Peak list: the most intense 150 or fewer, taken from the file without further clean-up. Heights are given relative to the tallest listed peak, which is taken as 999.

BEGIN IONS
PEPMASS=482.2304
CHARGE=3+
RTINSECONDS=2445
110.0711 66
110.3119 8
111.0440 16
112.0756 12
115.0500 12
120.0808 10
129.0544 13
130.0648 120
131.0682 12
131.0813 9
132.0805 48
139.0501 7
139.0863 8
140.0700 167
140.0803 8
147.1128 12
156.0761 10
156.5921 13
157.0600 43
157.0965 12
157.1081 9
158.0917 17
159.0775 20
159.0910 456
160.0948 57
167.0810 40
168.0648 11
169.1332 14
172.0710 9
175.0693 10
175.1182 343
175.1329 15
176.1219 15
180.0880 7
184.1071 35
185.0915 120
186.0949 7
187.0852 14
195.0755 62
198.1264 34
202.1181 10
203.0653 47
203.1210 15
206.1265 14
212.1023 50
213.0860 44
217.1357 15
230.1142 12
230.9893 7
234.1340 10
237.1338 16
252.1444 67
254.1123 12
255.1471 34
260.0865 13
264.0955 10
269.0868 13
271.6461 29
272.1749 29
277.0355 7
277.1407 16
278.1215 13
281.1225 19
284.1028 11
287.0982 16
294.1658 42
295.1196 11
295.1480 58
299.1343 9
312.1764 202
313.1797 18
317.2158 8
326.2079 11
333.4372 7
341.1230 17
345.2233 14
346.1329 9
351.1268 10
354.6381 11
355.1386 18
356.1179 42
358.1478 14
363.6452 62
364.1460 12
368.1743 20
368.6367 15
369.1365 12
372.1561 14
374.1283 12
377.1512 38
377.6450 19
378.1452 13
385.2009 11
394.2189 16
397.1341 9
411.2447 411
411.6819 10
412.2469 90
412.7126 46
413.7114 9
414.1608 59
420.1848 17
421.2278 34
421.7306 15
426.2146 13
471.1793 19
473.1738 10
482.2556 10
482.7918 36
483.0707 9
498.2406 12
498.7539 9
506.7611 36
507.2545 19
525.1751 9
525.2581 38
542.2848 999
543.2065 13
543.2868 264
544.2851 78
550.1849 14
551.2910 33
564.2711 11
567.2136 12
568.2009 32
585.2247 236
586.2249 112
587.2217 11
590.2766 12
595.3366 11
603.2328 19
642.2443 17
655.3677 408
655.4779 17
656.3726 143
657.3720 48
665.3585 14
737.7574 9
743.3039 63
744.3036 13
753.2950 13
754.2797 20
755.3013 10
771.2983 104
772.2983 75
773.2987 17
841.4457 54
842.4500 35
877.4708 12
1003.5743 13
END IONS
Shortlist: {"QTSDGNWLMVHR via the M+1 peak": 0.90}
Formula: C61H94N20O19S; Intensity explained: 71%; Bond coverage: 9 of 11; From protein: Copine-3 (CPNE3, O75131); Protein positions: 168-179; Residues whose order the peaks leave open: Q1-T2, G5-N6
Fragment assignments: 110.0711 (H immonium), 156.5921 (y2^2), 157.1081 (y1-18), 158.0917 (y1-17), 159.0910 (W immonium), 160.0948 (W immonium+i), 172.0710 (int(GN)), 175.0693 (int(SD-28)), 175.1182 (y1), 176.1219 (y1+i), 202.1181 (a2), 203.0653 (int(SD)), 206.1265 (y3^2), 212.1023 (b2-18), 213.0860 (b2-17), 230.1142 (b2), 237.1338 (int(VH)), 260.0865 (int(SDG)), 271.6461 (y4^2), 287.0982 (int(DGN)), 294.1658 (y2-18), 295.1480 (y2-17), 299.1343 (b3-18), 312.1764 (y2), 313.1797 (y2+i), 358.1478 (int(GNW)), 368.1743 (int(MVH)), 374.1283 (int(SDGN)), 394.2189 (y3-17), 411.2447 (y3), 412.2469 (y3+i), 412.7126 (y6-17^2), 414.1608 (b4-18), 421.2278 (y6^2), 421.7306 (y6^2+i), 471.1793 (b5-18), 473.1738 (int(DGNW)), 498.2406 (y8-17^2), 506.7611 (y8^2), 525.2581 (y4-17), 542.2848 (y4), 543.2868 (y4+i), 544.2851 (y4+2i), 564.2711 (y9^2), 585.2247 (b6-18), 586.2249 (b6-18+i), 603.2328 (b6), 655.3677 (y5), 656.3726 (y5+i), 657.3720 (y5+2i), 771.2983 (b7-18), 772.2983 (b7-18+i), 773.2987 (b7-18+2i), 841.4457 (y6), 842.4500 (y6+i)

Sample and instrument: This one is from Homo sapiens. Digestion enzyme: trypsin. Fragmentation: HCD.